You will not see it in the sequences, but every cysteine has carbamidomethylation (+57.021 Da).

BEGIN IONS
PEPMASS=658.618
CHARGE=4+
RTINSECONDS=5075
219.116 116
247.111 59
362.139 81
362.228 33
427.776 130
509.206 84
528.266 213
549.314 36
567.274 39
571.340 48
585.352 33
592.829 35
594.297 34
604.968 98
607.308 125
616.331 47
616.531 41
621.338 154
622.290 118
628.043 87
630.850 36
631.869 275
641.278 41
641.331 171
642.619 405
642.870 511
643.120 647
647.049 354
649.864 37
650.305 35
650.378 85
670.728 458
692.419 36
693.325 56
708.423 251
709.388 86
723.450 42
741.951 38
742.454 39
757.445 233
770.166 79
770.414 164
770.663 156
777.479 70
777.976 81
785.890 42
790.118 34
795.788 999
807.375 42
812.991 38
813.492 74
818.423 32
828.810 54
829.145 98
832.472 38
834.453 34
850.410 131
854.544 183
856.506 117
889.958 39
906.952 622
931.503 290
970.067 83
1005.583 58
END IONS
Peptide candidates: {"M(ox)VDFLAGGLSAAVSKTAAAPIERVKL": "99%"}
Modified residues: oxidation on M1 | Monoisotopic mass: 2630.4466 Da | Share of listed intensity explained: 63% | Bond coverage: 15 of 25 | Protein match: ADP,ATP carrier protein (ABT, P27080) | Residues: 9-34 | Taxon: Chlamydomonas reinhardtii | Neutral mass: 2630.443 Da | Order taken from the database: S14-A17, P20-L26
Peak annotations: y7 = 854.54, y7++ = 427.78, y13++ = 692.42, y14++ = 741.95, y15++ = 777.48, y16++ = 812.99, y17++ = 856.51, y17+++ = 571.34, y19+++ = 628.04, y20++ = 970.07, y20+++ = 647.05, y21++ = 1005.58, y21+++ = 670.73, y22+++ = 708.42, y23+++ = 757.45, y24+++ = 795.79, y25+++ = 828.81, b2 = 247.11, b3 = 362.14, b4 = 509.21, b5 = 622.29, b6 = 693.33, b8 = 807.38, b17++ = 818.42, a2 = 219.12, a5 = 594.30, precursor-CH4SO++++ = 642.62, internal PIERVK = 723.45, precursor-CH4SO++++ isotope = 642.87, precursor-CH4SO++++ 2nd isotope = 643.12, y14++ isotope = 742.45, y15++ isotope = 777.98, y25+++ isotope = 829.15

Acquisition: The sample is from Chlamydomonas reinhardtii. Conditions of this sample: run type: fraction series; strain: UTEX 90; material: whole-cell native extract; treatment: DSSO crosslinking (0.5 mM, 1 hour); extract: size exclusion chromatography fraction of native extract; fraction: SEC fraction 6. The protease used was chymotrypsin. Instrument: Orbitrap Fusion Lumos, CID.